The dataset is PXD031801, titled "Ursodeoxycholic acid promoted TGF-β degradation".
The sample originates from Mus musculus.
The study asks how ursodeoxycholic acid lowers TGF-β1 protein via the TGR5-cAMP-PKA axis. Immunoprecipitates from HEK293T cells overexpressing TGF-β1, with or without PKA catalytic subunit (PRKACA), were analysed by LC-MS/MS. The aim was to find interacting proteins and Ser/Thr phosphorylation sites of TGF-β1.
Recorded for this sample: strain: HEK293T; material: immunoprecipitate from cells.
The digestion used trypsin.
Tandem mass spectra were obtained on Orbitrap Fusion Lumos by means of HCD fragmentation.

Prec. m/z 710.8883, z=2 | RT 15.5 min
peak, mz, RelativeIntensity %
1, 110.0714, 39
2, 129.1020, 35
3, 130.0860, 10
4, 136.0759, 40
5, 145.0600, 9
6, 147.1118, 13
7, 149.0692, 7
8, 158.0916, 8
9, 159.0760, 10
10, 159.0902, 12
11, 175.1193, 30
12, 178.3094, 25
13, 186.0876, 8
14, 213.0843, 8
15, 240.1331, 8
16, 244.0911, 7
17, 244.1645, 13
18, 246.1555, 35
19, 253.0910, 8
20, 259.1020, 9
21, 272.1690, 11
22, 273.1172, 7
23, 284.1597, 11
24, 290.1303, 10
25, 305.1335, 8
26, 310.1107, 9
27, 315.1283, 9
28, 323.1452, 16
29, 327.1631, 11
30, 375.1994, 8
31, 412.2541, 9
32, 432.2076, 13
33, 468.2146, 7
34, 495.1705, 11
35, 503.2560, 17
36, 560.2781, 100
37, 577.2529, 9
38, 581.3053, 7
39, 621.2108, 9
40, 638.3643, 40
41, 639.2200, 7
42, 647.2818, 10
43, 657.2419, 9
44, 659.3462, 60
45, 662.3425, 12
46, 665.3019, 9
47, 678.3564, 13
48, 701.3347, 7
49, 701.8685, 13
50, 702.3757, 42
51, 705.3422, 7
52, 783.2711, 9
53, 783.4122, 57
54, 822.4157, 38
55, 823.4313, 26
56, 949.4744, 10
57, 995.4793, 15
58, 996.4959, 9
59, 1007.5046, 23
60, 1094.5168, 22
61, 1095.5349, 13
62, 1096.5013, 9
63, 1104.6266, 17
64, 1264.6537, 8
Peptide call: RVAVPN[Deamidated]GQPPSAAR, favoured
Neutral mass: 1419.762 Da
Explained peaks: 175.1193 (y1), 246.1555 (y2), 783.4122 (y8), 995.4793 (y10), 1264.6537 (y13), 638.3643 (b6), 823.4313 (b8), 158.0916 (y1-NH3), 581.3053 (y6-NH3), 678.3564 (b7-NH3), 701.8685 (prec-H2O++), 702.3757 (prec-NH3++), 327.1631 (int(PSAA))